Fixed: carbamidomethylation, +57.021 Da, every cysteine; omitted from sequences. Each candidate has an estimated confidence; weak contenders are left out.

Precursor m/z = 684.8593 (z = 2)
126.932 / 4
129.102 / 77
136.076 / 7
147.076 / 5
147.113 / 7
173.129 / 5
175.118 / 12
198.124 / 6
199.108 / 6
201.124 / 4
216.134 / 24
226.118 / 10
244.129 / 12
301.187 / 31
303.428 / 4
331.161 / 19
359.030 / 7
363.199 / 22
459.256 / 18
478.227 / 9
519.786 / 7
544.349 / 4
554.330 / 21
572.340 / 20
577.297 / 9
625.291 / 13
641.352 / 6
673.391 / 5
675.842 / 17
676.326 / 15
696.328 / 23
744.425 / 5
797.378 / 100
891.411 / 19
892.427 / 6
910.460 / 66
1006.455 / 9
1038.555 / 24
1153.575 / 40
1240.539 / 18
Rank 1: SKDKITAFDSTR, very strong
Modified residues: none
Formula: C58H97N17O21
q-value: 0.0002
Protein match: Multifunctional protein ADE2 (AIRC, A0A2B4RQJ5)
Observed mass: 1367.704 Da
Residues the ladder does not order: S10-T11
Matched peaks: y1 at 175.118, y3 at 363.199, y4 at 478.227, y5 at 625.291, y6 at 696.328, y7 at 797.378, y8 at 910.460, y9 at 1038.555, y9²⁺ at 519.786, y10 at 1153.575, y10²⁺ at 577.297, y11²⁺ at 641.352, b2 at 216.134, b3 at 331.161, b4 at 459.256, b5 at 572.340, b6 at 673.391, b7 at 744.425, b2-H2O at 198.124, b2-NH3 at 199.108, b5-H2O at 554.330, a5 at 544.349, int. KD at 244.129

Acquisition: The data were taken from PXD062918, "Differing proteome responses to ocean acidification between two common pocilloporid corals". Source species: Stylophora pistillata. Experimental condition: material: whole body tissue; treatment: seawater pCO2 ~940 ppm; time: 62 days; medium: seawater at 28 C; method: Q Exactive HF, label-free. The protease used was trypsin. Fragmentation was carried out by HCD.